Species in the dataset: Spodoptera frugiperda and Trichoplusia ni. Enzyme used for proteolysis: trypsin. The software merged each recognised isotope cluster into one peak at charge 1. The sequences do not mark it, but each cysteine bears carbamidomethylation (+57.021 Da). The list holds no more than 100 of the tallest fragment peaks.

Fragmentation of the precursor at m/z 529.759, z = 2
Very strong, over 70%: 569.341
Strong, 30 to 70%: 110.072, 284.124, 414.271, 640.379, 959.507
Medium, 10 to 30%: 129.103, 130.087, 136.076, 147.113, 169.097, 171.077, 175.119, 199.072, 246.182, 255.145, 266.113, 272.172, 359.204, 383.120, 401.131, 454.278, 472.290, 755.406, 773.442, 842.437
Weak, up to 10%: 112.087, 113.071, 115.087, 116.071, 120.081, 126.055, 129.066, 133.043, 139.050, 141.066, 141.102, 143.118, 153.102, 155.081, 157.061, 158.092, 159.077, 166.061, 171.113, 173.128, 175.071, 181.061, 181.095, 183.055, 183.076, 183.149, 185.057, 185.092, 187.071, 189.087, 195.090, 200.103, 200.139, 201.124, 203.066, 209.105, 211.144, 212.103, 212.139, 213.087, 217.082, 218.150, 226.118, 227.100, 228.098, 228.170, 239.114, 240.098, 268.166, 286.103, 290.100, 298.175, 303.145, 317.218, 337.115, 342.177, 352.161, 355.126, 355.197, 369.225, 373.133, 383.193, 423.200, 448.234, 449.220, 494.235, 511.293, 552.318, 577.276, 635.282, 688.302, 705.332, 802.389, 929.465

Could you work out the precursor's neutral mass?
(m/z − 1.00728) × 2 = 1057.503 Da.

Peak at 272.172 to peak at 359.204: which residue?
Gap 87.032: serine (S), residue mass 87.032.

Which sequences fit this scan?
{"ESSDAPLSPR": "secure"}

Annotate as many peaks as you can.
112.09,imm(R-NH3)
158.09,y(1)-NH3+
175.12,y(1)+
189.09,a(2)+
199.07,b(2)-H2O+
217.08,b(2)+
255.15,y(2)-NH3+
272.17,y(2)+
284.12,internal-DAP
286.10,b(3)-H2O+
290.10,internal-SSD
298.18,internal-PLS
342.18,y(3)-NH3+
359.20,y(3)+
401.13,b(4)-H2O+
454.28,y(4)-H2O+
472.29,y(4)+
552.32,y(5)-NH3+
569.34,y(5)+
640.38,y(6)+
755.41,y(7)+
842.44,y(8)+
929.47,y(9)+

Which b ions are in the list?
b2.